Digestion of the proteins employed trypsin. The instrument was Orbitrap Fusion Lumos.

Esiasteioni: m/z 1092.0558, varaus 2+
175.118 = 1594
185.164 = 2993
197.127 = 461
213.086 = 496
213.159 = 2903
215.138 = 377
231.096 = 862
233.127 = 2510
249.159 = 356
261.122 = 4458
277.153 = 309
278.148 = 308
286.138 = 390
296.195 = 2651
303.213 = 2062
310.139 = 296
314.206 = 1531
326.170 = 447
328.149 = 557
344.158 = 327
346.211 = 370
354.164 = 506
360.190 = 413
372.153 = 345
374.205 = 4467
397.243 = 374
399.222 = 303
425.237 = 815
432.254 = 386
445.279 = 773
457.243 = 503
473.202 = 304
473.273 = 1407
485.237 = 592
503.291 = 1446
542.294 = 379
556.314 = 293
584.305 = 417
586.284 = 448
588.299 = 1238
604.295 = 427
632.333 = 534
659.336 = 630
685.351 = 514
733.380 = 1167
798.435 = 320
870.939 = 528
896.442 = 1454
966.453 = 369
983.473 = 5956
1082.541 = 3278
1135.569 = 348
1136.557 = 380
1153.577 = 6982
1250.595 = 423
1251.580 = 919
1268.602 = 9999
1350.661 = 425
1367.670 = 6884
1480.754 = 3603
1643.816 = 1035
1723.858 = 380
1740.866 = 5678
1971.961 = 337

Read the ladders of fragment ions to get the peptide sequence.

In neutral form, the 2+ precursor at m/z 1092.0558 has a mass of 2182.097 Da.

y ions read from the C-terminal end; the starting point is water plus a proton (19.018):
y1 175.118: +156.100 = R
y2 303.213: +128.095 = K
y3 432.254: +129.041 = E
y4 503.291: +71.037 = A
y5 632.333: +129.042 = E
y6 733.380: +101.047 = T
y7 896.442: +163.062 = Y
y8 983.473: +87.031 = S
y9 1082.541: +99.068 = V
y10 1153.577: +71.036 = A
y11 1268.602: +115.025 = D
y12 1367.670: +99.068 = V
y13 1480.754: +113.084 = L/I
y14 1643.816: +163.062 = Y
y15 1740.866: +97.050 = P
From: last y ion; to: whole peptide (MH+); difference: 442.24 = residues left unassigned

b ladder, starting at 1.007 for a proton, read from the N-terminus:
b2 213.159: +212.152 = maybe L/I + V; order not shown
b3 314.206: +101.047 = T

Joining the ladders at b 314.206 and y 1740.866: 129.04 = E

From these steps alone: [212.152 Da]TEPYLVDAVSYTEAEKR. L stands for leucine or isoleucine, which have the same mass.

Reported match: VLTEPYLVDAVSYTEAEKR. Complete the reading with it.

212.152: VL, 212.152 by calculation
The peptide's calculated mass is 2182.116 Da.

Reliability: confident
Labelled peaks: y1 175.118; a2 185.164; int LT-H2O 197.127; int TE-H2O 213.086; b2 213.159; int LT 215.138; int TE 231.096; int PY-CO 233.127; int YL-CO 249.159; int PY 261.122; int YL 277.153; int VDA 286.138; b3-H2O 296.195; y2 303.213; int TEP-H2O 310.139; b3 314.206; int TEP 328.149; int PYL 374.205; int LVDA 399.222; b4-H2O 425.237; y3 432.254; int PYLV 473.273; y4 503.291; int PYLVD 588.299; y5 632.333; int PYLVDA 659.336; b6-H2O 685.351; y6 733.380; b7-H2O 798.435; y15²⁺ 870.939; y7 896.442; y8-NH3 966.453; y8 983.473; y9 1082.541; y10-H2O 1135.569; y10-NH3 1136.557; y10 1153.577; y11-H2O 1250.595; y11-NH3 1251.580; y11 1268.602; y12 1367.670; y13 1480.754; y14 1643.816; y15-NH3 1723.858; y15 1740.866